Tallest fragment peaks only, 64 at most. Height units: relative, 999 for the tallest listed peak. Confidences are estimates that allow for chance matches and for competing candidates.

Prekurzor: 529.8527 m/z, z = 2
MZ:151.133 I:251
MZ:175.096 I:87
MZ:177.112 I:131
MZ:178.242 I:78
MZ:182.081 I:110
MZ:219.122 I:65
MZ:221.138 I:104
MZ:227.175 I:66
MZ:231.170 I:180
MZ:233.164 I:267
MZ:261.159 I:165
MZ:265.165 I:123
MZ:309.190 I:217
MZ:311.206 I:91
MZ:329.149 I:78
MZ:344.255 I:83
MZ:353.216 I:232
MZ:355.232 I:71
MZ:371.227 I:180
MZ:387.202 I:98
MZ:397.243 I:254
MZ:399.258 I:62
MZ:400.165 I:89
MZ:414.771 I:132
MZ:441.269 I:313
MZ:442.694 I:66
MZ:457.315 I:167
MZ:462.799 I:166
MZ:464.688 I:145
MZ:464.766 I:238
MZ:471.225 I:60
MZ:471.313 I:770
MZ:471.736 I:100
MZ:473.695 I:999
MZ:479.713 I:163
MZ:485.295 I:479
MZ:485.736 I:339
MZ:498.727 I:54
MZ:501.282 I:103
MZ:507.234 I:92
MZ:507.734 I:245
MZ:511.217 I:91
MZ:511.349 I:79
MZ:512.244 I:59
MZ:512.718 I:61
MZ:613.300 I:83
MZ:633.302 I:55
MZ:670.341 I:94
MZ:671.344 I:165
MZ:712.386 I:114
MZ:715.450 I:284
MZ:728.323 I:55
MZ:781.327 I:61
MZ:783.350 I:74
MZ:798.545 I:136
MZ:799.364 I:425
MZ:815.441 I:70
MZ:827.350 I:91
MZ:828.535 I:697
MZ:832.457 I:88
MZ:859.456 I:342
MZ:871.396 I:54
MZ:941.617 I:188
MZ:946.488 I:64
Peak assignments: 231.170 (y2), 344.255 (y3), 798.545 (y7), 261.159 (b2), 715.450 (b6), 828.535 (b7), 414.771 (b7++), 941.617 (b8), 471.313 (b8++), 462.799 (b8-NH3++), 233.164 (a2)
Best hit: FLNKLVILV
Estimated probability: 0.99
PTMs: none
Formula: C53H91N11O11
Calculated monoisotopic mass: 1057.6900 Da
Mass error: +0.8 ppm
Protein match: Phosphatidylinositol 3,4,5-trisphosphate 5-phosphatase 1 (INPP5D, Q92835)
Residues: 353-361
Taxon: Homo sapiens
Neutral mass: 1057.691 Da

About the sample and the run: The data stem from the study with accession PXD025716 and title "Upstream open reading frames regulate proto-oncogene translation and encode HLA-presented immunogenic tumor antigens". The sample material stems from Homo sapiens. Conditions of this sample: material: CD34-enriched hematopoietic progenitor cells from mobilized blood; clinical group: benign (no hematological malignancy); extract: HLA class I peptides (W6/32 immunoaffinity); method: nano-LC-MS/MS, Orbitrap Fusion Lumos, CID, positive. Measurement was carried out with no protease digestion. The peptide ions were fragmented by CID.